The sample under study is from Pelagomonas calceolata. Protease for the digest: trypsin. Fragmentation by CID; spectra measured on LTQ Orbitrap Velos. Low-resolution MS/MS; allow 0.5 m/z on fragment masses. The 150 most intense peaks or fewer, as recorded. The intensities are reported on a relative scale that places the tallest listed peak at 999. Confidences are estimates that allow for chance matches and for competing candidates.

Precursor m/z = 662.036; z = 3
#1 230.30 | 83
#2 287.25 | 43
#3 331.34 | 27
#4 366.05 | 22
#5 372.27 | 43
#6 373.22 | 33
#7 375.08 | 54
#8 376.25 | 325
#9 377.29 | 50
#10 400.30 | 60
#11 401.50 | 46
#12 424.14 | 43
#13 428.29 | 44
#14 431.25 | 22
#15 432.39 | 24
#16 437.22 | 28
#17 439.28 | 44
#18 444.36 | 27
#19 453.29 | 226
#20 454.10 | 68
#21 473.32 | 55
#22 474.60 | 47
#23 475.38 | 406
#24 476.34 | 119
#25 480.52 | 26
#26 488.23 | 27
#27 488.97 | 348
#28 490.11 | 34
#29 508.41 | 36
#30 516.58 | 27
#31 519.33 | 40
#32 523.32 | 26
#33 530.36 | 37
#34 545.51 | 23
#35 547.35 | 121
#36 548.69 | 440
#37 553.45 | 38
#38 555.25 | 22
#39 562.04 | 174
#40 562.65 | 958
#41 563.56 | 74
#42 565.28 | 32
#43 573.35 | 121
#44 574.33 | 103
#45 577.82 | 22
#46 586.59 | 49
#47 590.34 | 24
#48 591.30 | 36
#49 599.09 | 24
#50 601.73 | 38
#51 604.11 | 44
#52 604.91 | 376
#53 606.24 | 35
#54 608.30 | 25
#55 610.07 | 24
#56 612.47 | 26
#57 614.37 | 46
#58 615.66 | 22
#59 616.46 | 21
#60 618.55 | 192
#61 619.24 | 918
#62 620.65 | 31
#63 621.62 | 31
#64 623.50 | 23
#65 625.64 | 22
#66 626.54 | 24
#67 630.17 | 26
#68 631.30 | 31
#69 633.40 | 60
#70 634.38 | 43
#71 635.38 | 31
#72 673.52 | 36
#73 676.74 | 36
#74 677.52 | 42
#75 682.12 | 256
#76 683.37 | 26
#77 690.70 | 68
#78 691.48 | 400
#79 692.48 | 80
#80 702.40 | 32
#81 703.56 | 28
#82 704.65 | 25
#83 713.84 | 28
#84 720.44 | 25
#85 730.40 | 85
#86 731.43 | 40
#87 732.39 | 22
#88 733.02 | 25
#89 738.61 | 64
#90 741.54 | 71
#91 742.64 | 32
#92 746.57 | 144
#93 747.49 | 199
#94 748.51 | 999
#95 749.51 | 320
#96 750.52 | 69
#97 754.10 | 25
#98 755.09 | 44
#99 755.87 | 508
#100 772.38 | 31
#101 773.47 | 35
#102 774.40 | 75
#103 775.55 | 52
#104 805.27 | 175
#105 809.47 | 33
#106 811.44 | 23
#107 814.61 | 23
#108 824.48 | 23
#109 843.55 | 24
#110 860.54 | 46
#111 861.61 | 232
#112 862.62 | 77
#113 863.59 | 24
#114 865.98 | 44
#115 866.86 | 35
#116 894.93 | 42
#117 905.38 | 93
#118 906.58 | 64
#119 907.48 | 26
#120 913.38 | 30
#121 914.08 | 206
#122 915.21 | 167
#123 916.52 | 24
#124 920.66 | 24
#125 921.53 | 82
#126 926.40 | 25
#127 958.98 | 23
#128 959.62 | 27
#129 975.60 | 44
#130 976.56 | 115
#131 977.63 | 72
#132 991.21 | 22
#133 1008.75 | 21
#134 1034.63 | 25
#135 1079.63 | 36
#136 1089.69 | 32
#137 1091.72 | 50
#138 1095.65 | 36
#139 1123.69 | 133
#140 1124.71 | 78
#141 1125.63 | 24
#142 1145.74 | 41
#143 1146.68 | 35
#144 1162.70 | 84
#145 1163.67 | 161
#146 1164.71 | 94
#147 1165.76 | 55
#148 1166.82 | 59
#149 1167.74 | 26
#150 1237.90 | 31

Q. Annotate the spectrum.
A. [(748.51, "y5"), (562.65, "b8++"), (619.24, "b9++"), (755.87, "b12++"), (475.38, "y2"), (691.48, "y4"), (604.91, "y9++"), (488.97, "b7++"), (376.25, "y1"), (749.51, "y5 isotope"), (682.12, "b11-H2O++ or y11-H2O++"), (861.61, "y6"), (453.29, "b6++"), (805.27, "b13++"), (746.57, "b12-H2O++"), (1123.69, "b8"), (476.34, "y2 isotope"), (976.56, "b7"), (905.38, "b6"), (730.40, "y5-H2O"), (692.48, "y4 isotope"), (1124.71, "b8 isotope"), (862.62, "y6 isotope"), (977.63, "b7 isotope"), (377.29, "y1 isotope"), (1079.63, "y8")]

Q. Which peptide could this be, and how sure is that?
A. (tmt)-MRSTAEAFLGSEVK(tmt), 0.99

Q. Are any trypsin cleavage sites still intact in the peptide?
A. Missed after R2; count 1.

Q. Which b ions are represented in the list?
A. b6, b7, b8, b9, b12 and b13.

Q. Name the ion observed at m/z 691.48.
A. For m/z 691.48, the assignment is y4: the last 4 residues (SEVK), charge 1+.

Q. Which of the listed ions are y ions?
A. y1, y2, y4, y5, y6, y8 and y9.